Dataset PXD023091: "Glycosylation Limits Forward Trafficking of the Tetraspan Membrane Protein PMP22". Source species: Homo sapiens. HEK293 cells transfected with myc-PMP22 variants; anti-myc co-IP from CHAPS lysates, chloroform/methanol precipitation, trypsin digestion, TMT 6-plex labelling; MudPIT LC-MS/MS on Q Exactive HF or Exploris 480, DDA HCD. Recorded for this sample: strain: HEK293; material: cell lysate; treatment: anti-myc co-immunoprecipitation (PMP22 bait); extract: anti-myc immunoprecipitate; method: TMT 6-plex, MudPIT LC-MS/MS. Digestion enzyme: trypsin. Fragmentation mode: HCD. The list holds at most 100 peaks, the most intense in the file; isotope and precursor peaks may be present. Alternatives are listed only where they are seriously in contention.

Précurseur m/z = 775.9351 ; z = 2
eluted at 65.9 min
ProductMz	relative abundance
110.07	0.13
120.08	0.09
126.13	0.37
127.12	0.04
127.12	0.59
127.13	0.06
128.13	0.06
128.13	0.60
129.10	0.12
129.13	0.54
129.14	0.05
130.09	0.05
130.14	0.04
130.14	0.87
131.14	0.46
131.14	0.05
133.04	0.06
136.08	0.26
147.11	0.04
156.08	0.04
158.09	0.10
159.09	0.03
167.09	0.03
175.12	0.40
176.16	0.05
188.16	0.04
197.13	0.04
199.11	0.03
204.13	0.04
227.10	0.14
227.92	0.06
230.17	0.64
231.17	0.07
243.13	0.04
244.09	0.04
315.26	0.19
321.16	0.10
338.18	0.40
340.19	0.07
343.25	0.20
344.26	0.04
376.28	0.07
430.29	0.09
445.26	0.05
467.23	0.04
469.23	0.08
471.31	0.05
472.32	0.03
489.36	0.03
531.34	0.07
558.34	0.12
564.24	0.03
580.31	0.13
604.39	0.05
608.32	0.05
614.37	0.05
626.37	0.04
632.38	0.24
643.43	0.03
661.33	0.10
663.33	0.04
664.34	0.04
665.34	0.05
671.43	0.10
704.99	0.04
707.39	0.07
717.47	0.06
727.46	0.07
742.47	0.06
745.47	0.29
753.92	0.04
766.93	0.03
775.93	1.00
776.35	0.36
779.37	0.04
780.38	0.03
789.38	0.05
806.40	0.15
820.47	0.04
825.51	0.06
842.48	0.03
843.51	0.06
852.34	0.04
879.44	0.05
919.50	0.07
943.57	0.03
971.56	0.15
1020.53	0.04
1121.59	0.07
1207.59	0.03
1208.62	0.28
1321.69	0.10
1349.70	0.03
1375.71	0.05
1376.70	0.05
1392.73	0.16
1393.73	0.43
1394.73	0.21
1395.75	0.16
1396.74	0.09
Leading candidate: [TMT6plex]-LSTTLPEIEYR
Confidence: 0.99
Alternative assignments: none
Modified residues: a TMT 6/10/11-plex tag on the N-terminus
Theoretical neutral mass: 1549.8555 Da
Backbone bonds with an ion: 9 of 10
Source protein: Macoilin (MACO1, Q8N5G2)
Location: 243-253
Protein's organism: Homo sapiens
Order not shown by the fragments: P6-E7
Labelled peaks:
126.13 reporter ion
127.12 reporter ion
127.12 reporter ion
127.13 reporter ion
128.13 reporter ion
128.13 reporter ion
129.13 reporter ion
129.14 reporter ion
130.14 reporter ion
130.14 reporter ion
131.14 reporter ion
131.14 reporter ion
136.08 imm Y
158.09 y(1)-NH3
175.12 y(1)
199.11 internal PE-CO
227.10 internal PE
230.17 cleaved tag
231.17 cleaved tag 13C
243.13 internal EI
315.26 a(1)
321.16 y(2)-NH3
338.18 y(2)
340.19 internal LPE
343.25 b(1)
344.26 b(1) 13C
430.29 b(2)
467.23 y(3)
469.23 internal PEIE
531.34 b(3)
580.31 y(4)
604.39 a(4)
614.37 b(4)-H2O
632.38 b(4)
717.47 a(5)
727.46 b(5)-H2O
745.47 b(5)
766.93 parent-H2O²⁺
775.93 parent²⁺
789.38 y(6)-NH3
806.40 y(6)
919.50 y(7)
943.57 a(7)
971.56 b(7)
1020.53 y(8)
1121.59 y(9)
1208.62 y(10)